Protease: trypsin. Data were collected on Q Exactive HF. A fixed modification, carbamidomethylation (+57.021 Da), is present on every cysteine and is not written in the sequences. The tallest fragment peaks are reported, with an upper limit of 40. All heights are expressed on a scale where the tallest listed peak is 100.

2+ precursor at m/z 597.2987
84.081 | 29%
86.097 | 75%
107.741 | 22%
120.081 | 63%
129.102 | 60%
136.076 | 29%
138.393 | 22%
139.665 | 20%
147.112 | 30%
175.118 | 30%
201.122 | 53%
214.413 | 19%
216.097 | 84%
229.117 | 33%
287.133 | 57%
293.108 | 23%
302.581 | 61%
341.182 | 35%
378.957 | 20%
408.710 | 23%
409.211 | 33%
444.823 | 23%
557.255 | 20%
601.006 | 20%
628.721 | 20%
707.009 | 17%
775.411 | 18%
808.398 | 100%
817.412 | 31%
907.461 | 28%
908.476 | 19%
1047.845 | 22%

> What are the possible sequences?
TNAVGVNEFSR
Confidence: 99%

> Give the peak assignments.
175.118 is y1, 409.211 is y3, 808.398 is y7, 907.461 is y8, 216.097 is b2, 287.133 is b3, 120.081 is imm(F)

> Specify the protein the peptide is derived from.
Protein CFT1 (ASPBRDRAFT_567132, A0A1L9UIQ7), residues 320 to 330.